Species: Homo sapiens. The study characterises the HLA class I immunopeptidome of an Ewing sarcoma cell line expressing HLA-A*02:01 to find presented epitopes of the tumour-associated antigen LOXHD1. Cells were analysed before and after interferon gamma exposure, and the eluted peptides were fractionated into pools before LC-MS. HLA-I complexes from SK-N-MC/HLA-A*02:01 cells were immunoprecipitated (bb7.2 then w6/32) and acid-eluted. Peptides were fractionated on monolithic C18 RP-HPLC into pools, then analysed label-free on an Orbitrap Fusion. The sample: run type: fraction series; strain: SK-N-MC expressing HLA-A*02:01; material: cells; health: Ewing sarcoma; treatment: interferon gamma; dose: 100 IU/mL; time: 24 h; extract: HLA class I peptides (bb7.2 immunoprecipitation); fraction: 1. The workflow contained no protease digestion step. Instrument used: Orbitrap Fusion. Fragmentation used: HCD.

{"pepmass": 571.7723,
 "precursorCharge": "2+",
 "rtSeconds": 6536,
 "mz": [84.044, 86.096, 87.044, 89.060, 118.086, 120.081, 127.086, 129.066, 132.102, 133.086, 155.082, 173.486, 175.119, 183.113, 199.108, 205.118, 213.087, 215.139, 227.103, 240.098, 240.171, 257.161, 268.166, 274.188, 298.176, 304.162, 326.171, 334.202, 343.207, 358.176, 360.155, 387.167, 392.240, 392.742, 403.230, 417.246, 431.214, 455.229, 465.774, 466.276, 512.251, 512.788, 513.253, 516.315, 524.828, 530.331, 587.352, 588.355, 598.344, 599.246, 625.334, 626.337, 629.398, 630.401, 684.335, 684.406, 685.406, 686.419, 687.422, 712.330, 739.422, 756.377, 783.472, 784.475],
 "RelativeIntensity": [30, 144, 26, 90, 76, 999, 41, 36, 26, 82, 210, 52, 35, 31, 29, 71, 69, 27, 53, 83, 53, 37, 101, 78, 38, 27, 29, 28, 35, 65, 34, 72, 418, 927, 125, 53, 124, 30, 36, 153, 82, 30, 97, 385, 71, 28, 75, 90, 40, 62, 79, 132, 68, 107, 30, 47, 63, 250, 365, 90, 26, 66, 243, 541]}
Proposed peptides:
* (pyro)-QQFPDIPESV (confidence 99%)
Chemical formula: C52H75N11O18 | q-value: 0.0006 | Protein match: Nucleolar protein 11 (NOL11, Q9H8H0) | Protein positions: 491-500 | Neutral mass: 1141.530 Da | Order not fixed by the main ion series: Q1-Q2, P4-D5, P7-E8
Peak identities: y1 = 118.086 | y2 = 205.118 | y4 = 431.214 | y7 = 756.377 | b2 = 240.098 | b3 = 387.167 | b5 = 599.246 | b6 = 712.330 | a1 = 84.044 | a6 = 684.335 | int(PDI) = 326.171 | int(FPD) = 360.155 | imm. L/I = 86.096 | imm. F = 120.081